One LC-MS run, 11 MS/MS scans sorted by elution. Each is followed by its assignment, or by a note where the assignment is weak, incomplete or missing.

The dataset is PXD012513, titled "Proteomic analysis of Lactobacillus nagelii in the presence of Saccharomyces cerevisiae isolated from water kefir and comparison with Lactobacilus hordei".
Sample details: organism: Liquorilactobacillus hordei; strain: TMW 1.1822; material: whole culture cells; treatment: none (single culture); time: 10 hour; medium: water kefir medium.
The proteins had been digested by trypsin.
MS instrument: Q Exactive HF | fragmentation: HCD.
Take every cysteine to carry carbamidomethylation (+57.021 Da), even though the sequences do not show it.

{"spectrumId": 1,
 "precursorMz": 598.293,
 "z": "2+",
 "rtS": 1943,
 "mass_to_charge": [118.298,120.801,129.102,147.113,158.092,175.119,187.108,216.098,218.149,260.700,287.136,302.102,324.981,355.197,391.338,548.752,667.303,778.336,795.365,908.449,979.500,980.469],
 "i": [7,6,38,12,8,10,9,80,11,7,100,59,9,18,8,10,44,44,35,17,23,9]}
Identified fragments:
mz,ion
129.102,y1-H2O
147.113,y1
216.098,b2
218.149,y2
287.136,b3
667.303,y6
778.336,y7-NH3
795.365,y7
908.449,y8
979.500,y9
Proposed peptides: {"TNAIQGNYDAK with an M+1 precursor": 0.99}

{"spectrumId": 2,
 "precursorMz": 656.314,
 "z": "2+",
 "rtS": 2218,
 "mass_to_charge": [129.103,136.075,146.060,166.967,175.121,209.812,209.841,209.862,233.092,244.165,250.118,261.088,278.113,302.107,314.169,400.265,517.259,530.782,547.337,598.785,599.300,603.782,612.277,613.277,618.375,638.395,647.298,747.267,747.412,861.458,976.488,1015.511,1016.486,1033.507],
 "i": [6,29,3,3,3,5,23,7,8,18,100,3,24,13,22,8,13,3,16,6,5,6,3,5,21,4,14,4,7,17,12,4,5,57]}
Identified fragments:
mz,ion
129.103,y1-H2O
136.075,immonium Y
244.165,y2
250.118,a2
261.088,b2-NH3
278.113,b2
400.265,y3
517.259,y9^2+
547.337,y4
598.785,y10^2+
618.375,y5
647.298,parent-NH3^2+
747.267,b7-NH3
747.412,y6
861.458,y7
976.488,y8
1015.511,y9-H2O
1016.486,y9-NH3
1033.507,y9
Proposed peptides: {"NYGDNEAFRPK with an M+1 precursor": 0.99}

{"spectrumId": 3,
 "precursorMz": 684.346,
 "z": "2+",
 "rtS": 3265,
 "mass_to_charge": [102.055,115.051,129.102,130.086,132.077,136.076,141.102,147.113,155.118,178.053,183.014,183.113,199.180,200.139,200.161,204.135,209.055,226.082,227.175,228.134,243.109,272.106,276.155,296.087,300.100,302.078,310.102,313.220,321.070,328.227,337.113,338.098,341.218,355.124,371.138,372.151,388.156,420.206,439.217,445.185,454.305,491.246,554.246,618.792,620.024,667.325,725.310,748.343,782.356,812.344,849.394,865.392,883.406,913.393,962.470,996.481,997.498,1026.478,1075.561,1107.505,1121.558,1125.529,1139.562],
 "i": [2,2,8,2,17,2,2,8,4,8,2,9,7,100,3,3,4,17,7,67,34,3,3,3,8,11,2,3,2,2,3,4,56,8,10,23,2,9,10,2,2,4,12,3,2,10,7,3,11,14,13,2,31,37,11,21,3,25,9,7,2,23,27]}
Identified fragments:
mz,ion
102.055,immonium E
129.102,y1-H2O
130.086,y1-NH3
147.113,y1
199.180,IL-CO internal
200.139,a2
204.135,y2
227.175,IL internal
228.134,b2
313.220,a3
341.218,b3
420.206,y4
454.305,b4
491.246,y5
725.310,y7
748.343,y8-CH4SO
812.344,y8
849.394,y9-CH4SO
913.393,y9
1026.478,y10
1075.561,y11-CH4SO
1121.558,y11-H2O
1139.562,y11
Proposed peptides: {"NILLTSSM[Oxidation]ASEGK with an M+1 precursor": 0.99}

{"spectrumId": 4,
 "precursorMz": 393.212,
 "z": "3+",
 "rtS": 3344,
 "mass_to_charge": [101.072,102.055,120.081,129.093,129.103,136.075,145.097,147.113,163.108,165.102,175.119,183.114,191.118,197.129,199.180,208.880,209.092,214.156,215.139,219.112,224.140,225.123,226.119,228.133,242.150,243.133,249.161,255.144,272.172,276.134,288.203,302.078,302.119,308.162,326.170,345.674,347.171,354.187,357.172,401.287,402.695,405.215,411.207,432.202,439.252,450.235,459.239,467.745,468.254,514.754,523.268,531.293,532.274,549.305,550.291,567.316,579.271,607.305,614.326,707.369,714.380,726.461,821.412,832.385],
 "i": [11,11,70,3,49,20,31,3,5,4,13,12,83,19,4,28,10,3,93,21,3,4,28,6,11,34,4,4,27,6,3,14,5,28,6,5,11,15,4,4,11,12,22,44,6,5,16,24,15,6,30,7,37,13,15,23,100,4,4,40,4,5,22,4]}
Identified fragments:
mz,ion
102.055,immonium E
120.081,immonium F
175.119,y1
215.139,a2
225.123,b2-H2O
228.133,LN internal
243.133,b2
255.144,y2-NH3
272.172,y2
345.674,y5-NH3^2+
354.187,y5^2+
402.695,y6-NH3^2+
411.207,y6^2+
432.202,y3
459.239,y7-NH3^2+
467.745,y7^2+
523.268,y8-H2O^2+
532.274,y8^2+
579.271,y4
707.369,y5
821.412,y6
Proposed peptides: {"LELNKFCPR with an M+1 precursor": 0.99}

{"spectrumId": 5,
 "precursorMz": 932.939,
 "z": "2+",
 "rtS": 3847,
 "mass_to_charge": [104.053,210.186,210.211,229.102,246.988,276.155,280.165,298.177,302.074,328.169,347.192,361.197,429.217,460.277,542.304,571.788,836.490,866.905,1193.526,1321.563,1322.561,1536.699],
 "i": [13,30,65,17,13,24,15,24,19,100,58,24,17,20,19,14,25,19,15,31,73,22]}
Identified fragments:
mz,ion
104.053,immonium M
229.102,b2
276.155,y2
280.165,PVT-H2O internal
298.177,PVT internal
328.169,b3
347.192,y3
429.217,b4
460.277,y4
542.304,b5
866.905,y16^2+
1193.526,y11
1322.561,y12
1536.699,y14
Proposed peptides: {"MPVTIEN[Deamidated]DSNCAALAEK with an M+1 precursor": 0.35, "MPVTIENDSN[Deamidated]CAALAEK with an M+1 precursor": 0.30, "MPVTIENDSNCAALAEK with an M+2 precursor": 0.20}
Either deamidation, or the instrument picked a heavier isotope.

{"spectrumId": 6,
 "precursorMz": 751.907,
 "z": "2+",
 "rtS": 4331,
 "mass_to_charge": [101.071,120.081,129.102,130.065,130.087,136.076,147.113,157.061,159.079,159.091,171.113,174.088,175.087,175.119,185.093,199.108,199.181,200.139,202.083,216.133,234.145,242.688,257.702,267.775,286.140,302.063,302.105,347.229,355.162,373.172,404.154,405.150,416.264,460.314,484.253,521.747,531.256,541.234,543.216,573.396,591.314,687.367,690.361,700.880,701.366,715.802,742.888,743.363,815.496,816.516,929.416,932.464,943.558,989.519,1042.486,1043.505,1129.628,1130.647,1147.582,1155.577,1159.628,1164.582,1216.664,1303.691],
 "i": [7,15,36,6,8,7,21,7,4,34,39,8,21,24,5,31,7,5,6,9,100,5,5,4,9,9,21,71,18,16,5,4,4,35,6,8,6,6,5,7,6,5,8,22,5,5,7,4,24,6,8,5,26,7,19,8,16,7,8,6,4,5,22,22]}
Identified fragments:
mz,ion
101.071,immonium Q
129.102,y1-H2O
130.087,y1-NH3
147.113,y1
159.091,immonium W
171.113,a2
185.093,PS internal
199.108,b2
216.133,y2-H2O
234.145,y2
286.140,b3
347.229,y3
355.162,b4-H2O
373.172,b4
460.314,y4
484.253,QNQI internal
541.234,b5-H2O
573.396,y5
700.880,y12^2+
742.888,parent-NH3^2+
815.496,y7
929.416,b8
943.558,y8
1042.486,b9
1129.628,y9
1155.577,b10
1216.664,y10
1303.691,y11
Proposed peptides: {"TPSSWQNQIIISK with an M+1 precursor": 0.99}

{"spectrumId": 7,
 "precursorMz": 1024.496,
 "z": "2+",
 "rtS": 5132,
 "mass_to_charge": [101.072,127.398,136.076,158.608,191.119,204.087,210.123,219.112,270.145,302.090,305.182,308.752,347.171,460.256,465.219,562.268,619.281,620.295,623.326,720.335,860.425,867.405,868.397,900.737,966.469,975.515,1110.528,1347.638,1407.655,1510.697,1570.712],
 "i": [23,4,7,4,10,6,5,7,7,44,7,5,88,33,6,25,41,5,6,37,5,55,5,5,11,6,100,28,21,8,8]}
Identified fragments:
mz,ion
305.182,y3
465.219,y4
562.268,y5
966.469,y16^2+
Proposed peptides: {"DRKMTIM[Oxidation]LTTFMPCSAK with an M+1 precursor": 0.45, "DRKMTIMLTTFM[Oxidation]PCSAK with an M+1 precursor": 0.20, "DRKM[Oxidation]TIMLTTFMPCSAK with an M+1 precursor": 0.10}
Too few site-determining ions to place the modification firmly.

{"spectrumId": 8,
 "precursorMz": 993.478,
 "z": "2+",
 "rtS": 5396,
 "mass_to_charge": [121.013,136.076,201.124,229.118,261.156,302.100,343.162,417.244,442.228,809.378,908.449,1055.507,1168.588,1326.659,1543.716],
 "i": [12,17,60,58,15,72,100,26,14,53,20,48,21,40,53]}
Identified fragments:
mz,ion
136.076,immonium Y
201.124,a2
229.118,b2
261.156,y2
343.162,b3
417.244,y4
442.228,b4
809.378,y7
908.449,y8
1055.507,y9
1168.588,y10
1326.659,y12
1543.716,y14
Proposed peptides: {"DINVGCGTIFVNYDGVNK with an M+1 precursor": 0.99}

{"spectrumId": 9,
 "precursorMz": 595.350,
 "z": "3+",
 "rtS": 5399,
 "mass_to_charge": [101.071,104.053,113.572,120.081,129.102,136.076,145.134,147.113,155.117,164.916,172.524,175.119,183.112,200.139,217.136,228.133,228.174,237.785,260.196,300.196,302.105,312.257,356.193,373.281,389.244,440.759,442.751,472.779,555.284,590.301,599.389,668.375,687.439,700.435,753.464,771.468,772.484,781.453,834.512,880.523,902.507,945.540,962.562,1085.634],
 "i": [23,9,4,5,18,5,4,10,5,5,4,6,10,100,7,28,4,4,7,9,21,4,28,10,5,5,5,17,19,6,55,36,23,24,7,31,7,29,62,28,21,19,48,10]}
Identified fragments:
mz,ion
101.071,immonium Q
104.053,immonium M
175.119,y1
300.196,y5^2+
389.244,y3
440.759,b8^2+
442.751,y8-H2O^2+
555.284,b5
599.389,y5
668.375,b6
700.435,y6
753.464,y7-H2O
771.468,y7
781.453,b7
880.523,b8
902.507,y8
Proposed peptides: {"KPNSQILVMATPLTLR with an M+2 precursor": 0.99}

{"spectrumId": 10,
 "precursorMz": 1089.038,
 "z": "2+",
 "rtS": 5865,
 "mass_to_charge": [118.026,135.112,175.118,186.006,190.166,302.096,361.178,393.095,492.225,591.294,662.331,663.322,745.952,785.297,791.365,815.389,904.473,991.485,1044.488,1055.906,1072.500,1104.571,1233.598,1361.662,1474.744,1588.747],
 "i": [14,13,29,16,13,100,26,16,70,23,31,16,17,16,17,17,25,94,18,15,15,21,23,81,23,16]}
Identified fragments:
mz,ion
175.118,y1
361.178,y3
492.225,y4
591.294,y5
662.331,y6
791.365,y7
815.389,b8
904.473,y8
991.485,y9
1044.488,a10
1072.500,b10
1104.571,y10
1233.598,y11
1361.662,y12
1474.744,y13
Proposed peptides: {"VESQGSNIQELSLEAVMGER with an M+1 precursor": 0.99}

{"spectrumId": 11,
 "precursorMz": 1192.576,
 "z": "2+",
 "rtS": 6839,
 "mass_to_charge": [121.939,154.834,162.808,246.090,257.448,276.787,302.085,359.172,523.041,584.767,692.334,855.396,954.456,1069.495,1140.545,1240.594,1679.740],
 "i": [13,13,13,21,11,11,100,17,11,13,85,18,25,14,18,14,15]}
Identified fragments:
mz,ion
246.090,b2
359.172,b3
692.334,y5
855.396,y6
954.456,y7
1069.495,y8
1140.545,y9
Proposed peptides: {"MNIQGPFEQVVADVYPEYQR with an M+1 precursor": 0.90}